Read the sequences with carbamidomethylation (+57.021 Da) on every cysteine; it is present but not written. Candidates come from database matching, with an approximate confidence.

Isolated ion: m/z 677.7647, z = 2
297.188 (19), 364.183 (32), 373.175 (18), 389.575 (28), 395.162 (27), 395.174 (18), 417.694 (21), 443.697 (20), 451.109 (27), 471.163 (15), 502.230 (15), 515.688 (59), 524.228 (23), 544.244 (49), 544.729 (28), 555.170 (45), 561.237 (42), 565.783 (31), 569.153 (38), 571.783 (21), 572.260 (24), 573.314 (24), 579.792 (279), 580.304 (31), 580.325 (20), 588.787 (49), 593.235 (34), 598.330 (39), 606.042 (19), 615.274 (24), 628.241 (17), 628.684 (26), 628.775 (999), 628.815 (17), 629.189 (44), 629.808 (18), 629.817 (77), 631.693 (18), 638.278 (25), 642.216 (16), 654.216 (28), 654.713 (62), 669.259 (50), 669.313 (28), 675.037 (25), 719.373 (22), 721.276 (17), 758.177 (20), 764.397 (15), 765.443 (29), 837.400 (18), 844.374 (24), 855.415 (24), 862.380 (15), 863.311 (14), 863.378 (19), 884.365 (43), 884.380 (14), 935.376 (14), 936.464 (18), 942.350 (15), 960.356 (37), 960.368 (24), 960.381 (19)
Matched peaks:
y3 471.163
y6 863.311
y7 960.356
y9^2 628.241
b3 395.174
b7 884.365
y5-H3PO4 598.330
y7-H3PO4 862.380
y7-H2O 942.350
y8-H2O^2 555.170
b3-H3PO4 297.188
b5-H3PO4 561.237
p-H3PO4^2 628.775
p-NH3^2 669.259
Top candidate: VKS[Phospho]PS[Phospho]PKS[Phospho]ER, 40%

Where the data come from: This sample is of Homo sapiens origin. Sample details: strain: HEK293T; material: cell lysate; extract: TiO2 phosphopeptide enrichment. Digested with trypsin.